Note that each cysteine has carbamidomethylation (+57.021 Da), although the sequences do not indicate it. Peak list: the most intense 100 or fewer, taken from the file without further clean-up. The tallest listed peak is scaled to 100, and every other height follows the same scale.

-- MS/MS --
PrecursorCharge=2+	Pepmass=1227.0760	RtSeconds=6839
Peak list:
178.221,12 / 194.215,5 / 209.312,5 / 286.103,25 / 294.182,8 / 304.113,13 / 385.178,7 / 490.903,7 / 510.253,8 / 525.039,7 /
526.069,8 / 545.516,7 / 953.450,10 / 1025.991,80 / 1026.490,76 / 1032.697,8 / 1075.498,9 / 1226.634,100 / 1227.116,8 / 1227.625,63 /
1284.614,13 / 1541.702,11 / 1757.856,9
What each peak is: 1284.61 (y10), 1541.70 (y12), 1025.99 (y17++), 304.11 (b3), 286.10 (b3-H2O), 385.18 (b4-H2O), 294.18 (internal VPP), 510.25 (internal PPVTD), 1026.49 (y17++ isotope)
Putative IDs:
* SESVPPVTDWAWYKITDSEDK (tentative)
Precursor neutral mass: 2452.137 Da

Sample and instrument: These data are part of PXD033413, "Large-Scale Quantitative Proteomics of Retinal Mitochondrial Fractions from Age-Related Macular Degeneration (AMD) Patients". Source organism: Homo sapiens. Peptides were produced with trypsin as the protease. The spectra were recorded on Orbitrap Fusion Lumos.